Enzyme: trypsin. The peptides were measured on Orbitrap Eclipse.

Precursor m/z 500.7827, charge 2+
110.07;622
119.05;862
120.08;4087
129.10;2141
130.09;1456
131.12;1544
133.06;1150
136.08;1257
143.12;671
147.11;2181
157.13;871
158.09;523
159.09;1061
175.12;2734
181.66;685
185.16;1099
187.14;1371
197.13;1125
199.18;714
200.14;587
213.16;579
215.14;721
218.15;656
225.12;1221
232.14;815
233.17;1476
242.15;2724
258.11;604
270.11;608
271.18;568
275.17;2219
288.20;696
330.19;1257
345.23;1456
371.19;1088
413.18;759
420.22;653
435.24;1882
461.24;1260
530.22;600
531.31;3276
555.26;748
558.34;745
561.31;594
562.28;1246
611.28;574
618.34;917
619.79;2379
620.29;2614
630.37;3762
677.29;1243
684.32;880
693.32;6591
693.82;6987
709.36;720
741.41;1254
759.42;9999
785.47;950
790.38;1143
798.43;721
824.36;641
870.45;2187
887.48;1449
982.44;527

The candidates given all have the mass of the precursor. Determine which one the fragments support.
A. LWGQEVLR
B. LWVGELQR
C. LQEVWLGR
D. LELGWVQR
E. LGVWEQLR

C

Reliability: near certain, 99%
Identified fragments: 158.09 -> y1-17, 159.09 -> imm W, 175.12 -> y1, 225.12 -> b2-17, 232.14 -> y2, 242.15 -> b2, 345.23 -> y3, 371.19 -> b3, 435.24 -> y7-18^2, 531.31 -> y4, 630.37 -> y5, 741.41 -> y6-18, 759.42 -> y6, 870.45 -> y7-17, 887.48 -> y7
Further peaks fit a co-eluting peptide: IFEREDFTGEGAK (3+), giving 147.11 -> y1, 218.15 -> y2, 275.17 -> y3, 461.24 -> y5, 562.28 -> y6, 709.36 -> y7, 790.38 -> b6